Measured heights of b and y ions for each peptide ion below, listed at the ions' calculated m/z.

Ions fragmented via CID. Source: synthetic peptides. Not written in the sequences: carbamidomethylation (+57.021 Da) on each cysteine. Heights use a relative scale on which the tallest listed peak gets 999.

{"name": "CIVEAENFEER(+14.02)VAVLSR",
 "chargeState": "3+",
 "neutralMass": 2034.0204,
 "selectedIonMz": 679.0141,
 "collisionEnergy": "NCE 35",
 "peak_list": {"274.122": [80, "b2"],"373.190": [50, "b3"],"472.288": [30, "y8^2"],"474.303": [30, "y4"],"502.233": [20, "b4"],"536.809": [30, "y9^2"],"545.341": [40, "y5"],"573.270": [20, "b5"],"610.343": [20, "y10^2"],"644.409": [10, "y6"],"667.365": [100, "y11^2"],"696.317": [20, "b11^2"],"731.886": [120, "y12^2"],"745.851": [30, "b12^2"],"767.405": [220, "y13^2"],"781.369": [10, "b13^2"],"831.926": [400, "y14^2"],"881.460": [999, "y15^2"],"887.446": [10, "b15^2"],"938.002": [20, "y16^2"],"1072.611": [110, "y9"]}}

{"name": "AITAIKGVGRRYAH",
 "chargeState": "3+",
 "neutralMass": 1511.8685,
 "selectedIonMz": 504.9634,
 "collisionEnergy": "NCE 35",
 "peak_list": {"156.077": [12, "y1"],"185.128": [49, "b2"],"286.176": [24, "b3"],"357.213": [24, "b4"],"390.177": [24, "y3"],"429.738": [24, "y7^2"],"458.249": [97, "y8^2"],"470.297": [24, "b5"],"484.306": [37, "b10^2"],"522.297": [134, "y9^2"],"546.278": [49, "y4"],"578.839": [134, "y10^2"],"614.357": [207, "y11^2"],"664.881": [999, "y12^2"],"679.407": [49, "b13^2"],"721.423": [24, "y13^2"]}}

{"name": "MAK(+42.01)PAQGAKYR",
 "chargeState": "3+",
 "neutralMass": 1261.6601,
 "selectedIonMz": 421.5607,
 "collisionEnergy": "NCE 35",
 "peak_list": {"175.119": [80, "y1"],"203.085": [60, "b2"],"297.672": [20, "y5^2"],"338.182": [20, "y2"],"361.701": [20, "y6^2"],"363.684": [10, "b7^2"],"373.190": [270, "b3"],"397.219": [30, "y7^2"],"399.202": [20, "b8^2"],"445.746": [999, "y8^2"],"466.277": [20, "y3"],"530.799": [519, "y9^2"],"537.314": [10, "y4"],"541.280": [10, "b5"],"566.317": [679, "y10^2"],"594.336": [40, "y5"],"722.394": [20, "y6"],"890.484": [40, "y8"]}}

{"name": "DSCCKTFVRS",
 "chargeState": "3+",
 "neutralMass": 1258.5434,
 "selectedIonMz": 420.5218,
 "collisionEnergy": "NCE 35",
 "peak_list": {"181.113": [31, "y3^2"],"203.066": [343, "b2"],"254.648": [187, "y4^2"],"262.151": [125, "y2"],"305.171": [219, "y5^2"],"326.115": [156, "b5^2"],"361.219": [874, "y3"],"363.097": [468, "b3"],"369.219": [343, "y6^2"],"376.639": [968, "b6^2"],"449.234": [375, "y7^2"],"450.173": [687, "b7^2"],"499.707": [156, "b8^2"],"508.288": [874, "y4"],"523.128": [187, "b4"],"529.250": [780, "y8^2"],"572.766": [94, "y9^2"],"577.758": [999, "b9^2"],"609.336": [219, "y5"],"651.223": [94, "b5"],"752.270": [62, "b6"]}}

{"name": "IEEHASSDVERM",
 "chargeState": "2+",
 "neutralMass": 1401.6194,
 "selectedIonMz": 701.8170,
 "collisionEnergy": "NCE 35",
 "peak_list": {"243.134": [50, "b2"],"306.159": [70, "y2"],"368.668": [10, "y6^2"],"372.177": [20, "b3"],"377.672": [40, "b7^2"],"435.202": [80, "y3"],"509.235": [200, "b4"],"516.232": [410, "y9^2"],"534.270": [380, "y4"],"549.241": [10, "b10^2"],"580.273": [789, "b5"],"627.291": [400, "b11^2"],"645.275": [190, "y11^2"],"649.297": [160, "y5"],"667.305": [130, "b6"],"736.329": [290, "y6"],"754.337": [30, "b7"],"823.361": [999, "y7"],"869.364": [280, "b8"],"894.399": [919, "y8"],"968.432": [50, "b9"],"1031.458": [200, "y9"],"1097.475": [70, "b10"],"1160.500": [110, "y10"]}}

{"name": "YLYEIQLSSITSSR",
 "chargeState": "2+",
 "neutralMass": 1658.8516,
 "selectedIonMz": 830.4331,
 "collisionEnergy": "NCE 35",
 "peak_list": {"262.151": [30, "y2"],"277.155": [60, "b2"],"349.183": [130, "y3"],"440.218": [70, "b3"],"450.231": [430, "y4"],"546.306": [30, "y10^2"],"563.315": [160, "y5"],"569.261": [250, "b4"],"650.347": [639, "y6"],"682.345": [290, "b5"],"692.359": [360, "y12^2"],"737.379": [999, "y7"],"748.901": [20, "y13^2"],"810.403": [230, "b6"],"850.463": [629, "y8"],"923.487": [539, "b7"],"978.521": [909, "y9"],"1010.519": [230, "b8"],"1091.605": [360, "y10"],"1097.551": [60, "b9"],"1210.635": [80, "b10"],"1220.648": [200, "y11"],"1311.683": [100, "b11"],"1383.711": [140, "y12"],"1398.715": [10, "b12"]}}

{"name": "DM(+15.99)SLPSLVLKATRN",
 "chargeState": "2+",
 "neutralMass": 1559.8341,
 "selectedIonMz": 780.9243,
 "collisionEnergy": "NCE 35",
 "peak_list": {"263.070": [48, "b2"],"350.102": [79, "b3"],"390.210": [48, "y3"],"457.793": [32, "y8^2"],"461.247": [127, "y4"],"463.186": [32, "b4"],"549.835": [222, "y10^2"],"589.342": [111, "y5"],"606.377": [63, "y11^2"],"649.893": [79, "y12^2"],"702.426": [174, "y6"],"714.898": [222, "b13^2"],"723.411": [539, "y13^2"],"760.355": [32, "b7"],"801.494": [111, "y7"],"859.423": [32, "b8"],"914.578": [48, "y8"],"972.507": [48, "b9"],"1001.610": [48, "y9"],"1098.663": [999, "y10"],"1100.602": [32, "b10"],"1171.639": [32, "b11"],"1211.747": [16, "y11"],"1298.779": [32, "y12"]}}

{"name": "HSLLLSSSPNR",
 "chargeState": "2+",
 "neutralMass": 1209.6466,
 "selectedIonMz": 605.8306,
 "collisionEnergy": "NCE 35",
 "peak_list": {"225.098": [400, "b2"],"338.182": [200, "b3"],"386.215": [150, "y3"],"451.266": [400, "b4"],"473.247": [200, "y4"],"560.279": [350, "y5"],"564.350": [450, "b5"],"647.311": [999, "y6"],"651.382": [150, "b6"],"738.414": [50, "b7"],"760.395": [999, "y7"],"825.446": [100, "b8"],"873.479": [699, "y8"],"986.563": [849, "y9"],"1073.595": [500, "y10"]}}

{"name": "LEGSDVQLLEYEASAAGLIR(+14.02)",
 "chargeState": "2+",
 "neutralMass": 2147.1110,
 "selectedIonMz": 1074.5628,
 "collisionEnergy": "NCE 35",
 "peak_list": {"472.324": [180, "y4"],"502.214": [60, "b5"],"543.361": [190, "y5"],"597.312": [30, "y11^2"],"601.283": [30, "b6"],"614.398": [250, "y6"],"653.854": [10, "y12^2"],"701.430": [480, "y7"],"729.341": [90, "b7"],"772.468": [410, "y8"],"823.959": [150, "y15^2"],"842.425": [210, "b8"],"901.510": [480, "y9"],"953.499": [80, "y18^2"],"955.509": [340, "b9"],"1018.021": [10, "y19^2"],"1064.573": [859, "y10"],"1084.552": [70, "b10"],"1193.616": [999, "y11"],"1247.615": [170, "b11"],"1306.700": [889, "y12"],"1376.658": [120, "b12"],"1419.784": [539, "y13"],"1447.695": [170, "b13"],"1534.727": [80, "b14"],"1547.843": [350, "y14"],"1605.764": [60, "b15"],"1646.911": [100, "y15"],"1676.801": [90, "b16"],"1733.823": [20, "b17"],"1761.938": [30, "y16"],"1846.907": [30, "b18"],"1905.992": [30, "y18"],"1959.991": [40, "b19"]}}

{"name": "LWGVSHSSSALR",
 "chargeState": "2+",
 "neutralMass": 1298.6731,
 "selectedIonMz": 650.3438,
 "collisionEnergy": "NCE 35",
 "peak_list": {"288.203": [20, "y2"],"300.171": [230, "b2"],"357.192": [200, "b3"],"359.240": [20, "y3"],"379.201": [60, "y7^2"],"422.717": [80, "y8^2"],"446.272": [60, "y4"],"456.261": [100, "b4"],"471.227": [30, "b9^2"],"472.251": [60, "y9^2"],"500.762": [719, "y10^2"],"506.746": [20, "b10^2"],"533.304": [130, "y5"],"543.293": [60, "b5"],"563.288": [30, "b11^2"],"593.802": [549, "y11^2"],"620.336": [450, "y6"],"680.352": [140, "b6"],"757.395": [400, "y7"],"767.383": [70, "b7"],"844.427": [999, "y8"],"854.416": [40, "b8"],"941.448": [30, "b9"],"943.496": [100, "y9"],"1000.517": [689, "y10"],"1012.485": [30, "b10"],"1125.569": [130, "b11"]}}

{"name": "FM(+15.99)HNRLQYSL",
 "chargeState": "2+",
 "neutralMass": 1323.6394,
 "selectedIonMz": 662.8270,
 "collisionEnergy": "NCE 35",
 "peak_list": {"219.134": [30, "y2"],"295.111": [40, "b2"],"382.197": [90, "y3"],"408.203": [10, "b6^2"],"432.170": [60, "b3"],"472.232": [350, "b7^2"],"510.256": [50, "y4"],"515.775": [410, "y8^2"],"546.213": [30, "b4"],"553.764": [999, "b8^2"],"589.293": [80, "y9^2"],"597.280": [659, "b9^2"],"623.340": [20, "y5"],"702.314": [50, "b5"],"779.441": [40, "y6"],"815.398": [130, "b6"],"893.484": [100, "y7"],"943.457": [290, "b7"],"1030.543": [200, "y8"],"1106.520": [40, "b8"]}}

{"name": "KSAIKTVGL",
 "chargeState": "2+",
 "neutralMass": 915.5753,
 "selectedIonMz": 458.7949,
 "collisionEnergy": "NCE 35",
 "peak_list": {"189.123": [60, "y2"],"200.631": [30, "b4^2"],"216.134": [40, "b2"],"287.171": [10, "b3"],"288.192": [30, "y3"],"364.737": [60, "b7^2"],"389.239": [30, "y4"],"393.248": [70, "b8^2"],"394.747": [20, "y8^2"],"400.255": [150, "b4"],"517.334": [150, "y5"],"528.350": [70, "b5"],"629.398": [20, "b6"],"630.419": [100, "y6"],"701.456": [330, "y7"],"728.466": [100, "b7"],"785.488": [30, "b8"],"788.488": [999, "y8"]}}